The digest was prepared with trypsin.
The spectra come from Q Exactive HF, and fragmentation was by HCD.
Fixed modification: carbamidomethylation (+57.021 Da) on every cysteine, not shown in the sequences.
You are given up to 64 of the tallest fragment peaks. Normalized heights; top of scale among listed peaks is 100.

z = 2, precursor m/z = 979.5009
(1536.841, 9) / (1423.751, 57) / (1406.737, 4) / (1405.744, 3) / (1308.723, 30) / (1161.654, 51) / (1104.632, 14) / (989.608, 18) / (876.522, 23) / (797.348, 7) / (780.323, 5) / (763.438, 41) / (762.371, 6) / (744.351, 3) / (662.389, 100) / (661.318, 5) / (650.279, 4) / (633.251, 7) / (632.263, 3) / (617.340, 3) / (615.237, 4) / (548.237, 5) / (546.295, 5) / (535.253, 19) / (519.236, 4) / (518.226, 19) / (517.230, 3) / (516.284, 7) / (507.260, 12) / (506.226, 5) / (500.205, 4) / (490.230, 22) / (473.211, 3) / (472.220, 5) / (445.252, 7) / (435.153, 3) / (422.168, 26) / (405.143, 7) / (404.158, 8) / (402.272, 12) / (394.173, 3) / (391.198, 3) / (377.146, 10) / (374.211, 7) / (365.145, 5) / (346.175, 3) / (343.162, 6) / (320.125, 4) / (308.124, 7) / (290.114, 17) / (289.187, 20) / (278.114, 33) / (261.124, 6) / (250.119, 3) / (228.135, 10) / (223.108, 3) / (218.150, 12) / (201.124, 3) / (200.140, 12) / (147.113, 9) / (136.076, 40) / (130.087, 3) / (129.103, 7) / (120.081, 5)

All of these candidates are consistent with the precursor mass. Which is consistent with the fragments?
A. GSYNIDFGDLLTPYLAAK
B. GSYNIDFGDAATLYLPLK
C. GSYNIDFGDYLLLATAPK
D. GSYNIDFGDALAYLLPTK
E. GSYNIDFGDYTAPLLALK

The peptide is GSYNIDFGDLLTPYLAAK (A). Series b and y, matched ions: 18 for A, 12 for B, 12 for C, 12 for D and 12 for E.

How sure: firm, 99%
Peak labels:
| m/z | ion |
|---|---|
| 662.389 | y6 |
| 1423.751 | y13 |
| 1161.654 | y11 |
| 763.438 | y7 |
| 136.076 | imm(Y) |
| 278.114 | int. YN |
| 1308.723 | y12 |
| 422.168 | b4 |
| 876.522 | y8 |
| 490.230 | int. NIDF |
| 289.187 | y3 |
| 535.253 | b5 |
| 518.226 | b5-NH3 |
| 989.608 | y9 |
| 290.114 | b3-H2O |
| 1104.632 | y10 |
| 218.150 | y2 |
| 507.260 | a5 |
| 402.272 | y4 |
| 200.140 | y2-H2O |
| 228.135 | int. NI |
| 1536.841 | y14 |
| 147.113 | y1 |
| 404.158 | b4-H2O |
| 405.143 | b4-NH3 |
| 374.211 | int. PYL |
| 516.284 | int. PYLAA |
| 308.124 | b3 |
| 633.251 | b6-NH3 |
| 129.103 | y1-H2O |
| 797.348 | b7 |
| 343.162 | int. NID |
| 261.124 | int. PY |
| 120.081 | imm(F) |
| 506.226 | int. YNID |
| 365.145 | int. SYN |
| 780.323 | b7-NH3 |
| 650.279 | b6 |
| 1406.737 | y13-H2O iso1 |
| 320.125 | int. DFG |
| 394.173 | a4 |
| 632.263 | b6-H2O |
| 1405.744 | y13-H2O |
| 250.119 | int. YN-CO |
| 130.087 | y1-NH3 |
| 391.198 | int. YNI |
| 435.153 | int. DFGD |
| 201.124 | y2-NH3 |